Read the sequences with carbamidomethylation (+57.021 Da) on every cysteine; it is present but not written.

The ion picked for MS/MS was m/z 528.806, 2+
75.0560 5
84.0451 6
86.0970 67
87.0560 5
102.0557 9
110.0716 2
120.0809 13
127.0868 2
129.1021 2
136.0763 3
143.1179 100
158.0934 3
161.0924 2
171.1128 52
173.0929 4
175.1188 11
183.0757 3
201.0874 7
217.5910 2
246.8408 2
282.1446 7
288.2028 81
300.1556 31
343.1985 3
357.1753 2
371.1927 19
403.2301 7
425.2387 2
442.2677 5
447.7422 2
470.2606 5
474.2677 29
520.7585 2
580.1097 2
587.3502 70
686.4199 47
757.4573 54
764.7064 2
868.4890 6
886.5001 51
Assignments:
mz,ion
175.1188,y1
288.2028,y2
403.2301,y3
474.2677,y4
587.3502,y5
686.4199,y6
757.4573,y7
886.5001,y8
171.1128,b2
300.1556,b3
371.1927,b4
470.2606,b5
158.0934,y1-NH3
868.4890,y8-H2O
282.1446,b3-H2O
143.1179,a2
343.1985,a4
442.2677,a5
173.0929,internal EA-CO
183.0757,internal EA-H2O
201.0874,internal EA
84.0451,imm(E-H2O)
86.0970,imm(L/I)
102.0557,imm(E)
Likeliest peptide: GIEAVLADLR (very strong)
Theoretical neutral mass: 1055.5975 Da
Bonds covered: 8 of 9
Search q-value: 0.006
Protein match: Large ribosomal subunit protein bL28 (rpmB, Q9HTN8)

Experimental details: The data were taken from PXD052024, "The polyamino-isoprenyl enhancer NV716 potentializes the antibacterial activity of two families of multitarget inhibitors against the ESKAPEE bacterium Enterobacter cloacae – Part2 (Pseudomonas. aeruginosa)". Sample species: Pseudomonas aeruginosa BWHPSA046. Experimental condition: strain: PAO1; material: total cell lysate; extract: streptavidin enrichment of desthiobiotin-clicked proteins. Digested with trypsin. Spectra were acquired on Q Exactive Plus. Processing: isotope clusters collapsed and converted to charge 1; other peaks left as measured.